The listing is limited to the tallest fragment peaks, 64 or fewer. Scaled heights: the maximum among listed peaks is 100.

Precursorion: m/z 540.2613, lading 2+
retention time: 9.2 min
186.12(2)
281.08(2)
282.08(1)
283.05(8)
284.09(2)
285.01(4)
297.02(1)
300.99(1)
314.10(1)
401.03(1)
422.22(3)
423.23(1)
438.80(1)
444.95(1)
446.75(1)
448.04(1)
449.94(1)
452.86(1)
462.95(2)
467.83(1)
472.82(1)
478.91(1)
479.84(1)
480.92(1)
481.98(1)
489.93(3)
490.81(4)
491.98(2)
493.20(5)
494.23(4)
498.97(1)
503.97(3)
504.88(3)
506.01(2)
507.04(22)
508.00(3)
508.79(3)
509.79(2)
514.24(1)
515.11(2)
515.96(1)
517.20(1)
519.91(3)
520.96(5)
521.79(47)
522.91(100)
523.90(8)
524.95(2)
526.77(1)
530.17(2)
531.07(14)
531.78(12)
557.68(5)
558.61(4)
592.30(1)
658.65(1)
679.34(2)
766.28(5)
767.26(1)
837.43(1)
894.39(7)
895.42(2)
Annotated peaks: 422.22: y3 +M(ox)QK; 493.20: y4 +A; 766.28: y7 +SSV; 894.39: y9 +GA; 531.07: parent-H2O++; 423.23: y3 M+1; 767.26: y7 M+1; 895.42: y9 M+1
Peptide: GQGASSVAM(ox)QK
Confidence in the match: good, 90%
Competing matches: none close
Modifications: oxidation on M9
Chemical formula: C42H74N14O17S
Monoisotopic mass: 1078.5077 Da
Error: +0.3 ppm
Cleavages seen: 4 of 10
Species: Equus caballus
Measured neutral mass: 1078.508 Da
Residues whose order the peaks leave open: G1-Q2, G3-A4, S5-V7, M9-K11

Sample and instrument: Species sampled: Equus caballus. The peptides result from digestion with trypsin. For these measurements the instrument was Orbitrap Fusion. Low-resolution MS/MS; allow 0.5 m/z on fragment masses.